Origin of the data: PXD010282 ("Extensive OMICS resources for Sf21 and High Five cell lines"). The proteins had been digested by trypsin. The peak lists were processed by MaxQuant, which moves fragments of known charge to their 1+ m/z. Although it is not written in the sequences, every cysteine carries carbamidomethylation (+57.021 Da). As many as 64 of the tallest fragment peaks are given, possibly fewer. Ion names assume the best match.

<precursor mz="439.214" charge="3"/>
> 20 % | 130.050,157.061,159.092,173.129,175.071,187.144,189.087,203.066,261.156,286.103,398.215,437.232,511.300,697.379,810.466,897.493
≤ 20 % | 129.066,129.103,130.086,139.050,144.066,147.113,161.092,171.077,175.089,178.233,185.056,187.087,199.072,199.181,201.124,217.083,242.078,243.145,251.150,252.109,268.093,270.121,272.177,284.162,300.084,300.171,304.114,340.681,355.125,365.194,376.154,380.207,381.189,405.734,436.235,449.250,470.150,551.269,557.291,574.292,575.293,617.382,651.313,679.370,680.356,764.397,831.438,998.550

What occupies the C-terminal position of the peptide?
The residue is lysine (K).

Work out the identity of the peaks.
y1	147.113
y2	261.156
y3	398.215
y4	511.300
y5	697.379
y6	810.466
y6 2+	405.734
y7	897.493
y7 2+	449.250
y8	998.550
y9 2+	557.291
b2	203.066
y1-H2O	129.103
y1-NH3	130.086
y2-H2O	243.145
y3-H2O	380.207
y3-NH3	381.189
y5-NH3	680.356
y5-NH3 2+	340.681
b2-H2O	185.056
b3-H2O	300.084
a2	175.071
internal TS-CO	161.092
internal TS-H2O	171.077
internal SL-CO	173.129
internal TS	189.087
internal DT-H2O	199.072
internal SL	201.124
internal DT	217.083
internal LH	251.150
internal HN	252.109
internal LW-CO	272.177
internal SDT-H2O	286.103
internal LW	300.171
internal SDT	304.114
internal LHN	365.194
internal WLH	437.232
internal WLHN	551.269
imm(W)	159.092

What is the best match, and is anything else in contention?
{"DSDTSLWLHNK": "99%"}

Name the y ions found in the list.
y1, y2, y3, y4, y5, y6, y7, y8 and y9.